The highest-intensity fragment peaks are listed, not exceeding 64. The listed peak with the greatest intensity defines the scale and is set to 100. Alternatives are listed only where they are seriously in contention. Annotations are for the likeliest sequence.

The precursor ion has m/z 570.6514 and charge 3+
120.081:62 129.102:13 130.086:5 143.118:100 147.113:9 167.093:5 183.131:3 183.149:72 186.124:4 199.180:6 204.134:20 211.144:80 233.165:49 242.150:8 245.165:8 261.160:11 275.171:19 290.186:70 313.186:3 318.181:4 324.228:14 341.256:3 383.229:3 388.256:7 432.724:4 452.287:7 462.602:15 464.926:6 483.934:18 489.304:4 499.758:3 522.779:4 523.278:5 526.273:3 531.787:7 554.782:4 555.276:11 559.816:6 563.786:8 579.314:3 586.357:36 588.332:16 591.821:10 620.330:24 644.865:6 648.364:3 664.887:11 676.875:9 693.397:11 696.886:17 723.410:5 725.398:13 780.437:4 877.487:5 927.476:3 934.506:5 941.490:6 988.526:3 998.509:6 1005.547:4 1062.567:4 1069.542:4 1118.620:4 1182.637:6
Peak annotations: imm. F 120.081 | a2 233.165 | y6 586.357 | y11^2 620.330 | y2 204.134 | y3 275.171 | y13^3 483.934 | y11-64^2 588.332 | PLI internal 324.228 | y13^2 725.398 | y1-18 129.102 | b2 261.160 | y10-17^2 555.276 | y13-64^2 693.397 | y12^2 676.875 | y1 147.113 | LAG internal 242.150 | y10^2 563.786 | y10-64^2 531.787 | y4 388.256 | PLIQ internal 452.287 | y9 998.509 | y1-17 130.086 | y9-64 934.506 | y7 780.437 | y10-64 1062.567 | y2-18 186.124 | y5 489.304 | y10-18^2 554.782 | y8 927.476 | y9^2 499.758 | PTLA internal 383.229 | IQA internal 313.186
Plausible peptides: {"LFPLIQAM[Oxidation]H[Carbamidomethyl]PTLAGK": "90%"}
Elemental formula: C79H128N20O20S
Matched intensity: 46%
Bond coverage: 13 of 14
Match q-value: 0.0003
Residues whose order the peaks leave open: L1-F2

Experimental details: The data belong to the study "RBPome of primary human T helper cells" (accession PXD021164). The sample is from Homo sapiens. The study maps RNA-binding proteins (the RBPome) of primary T helper cells by UV crosslinking followed by oligo-dT RNA interactome capture and orthogonal organic phase separation. This human RNA interactome capture subset compares UV-crosslinked with non-crosslinked CD4+ T cell blasts cultured under TH0 conditions from separate donors, plus one induced regulatory T cell sample. Experimental condition: material: CD4+ T helper cells (TH0 culture); treatment: UV crosslinking; extract: oligo-dT RNA interactome capture eluate, RNase treated. Protein digestion was performed with trypsin. Measured on Q Exactive HF (HCD).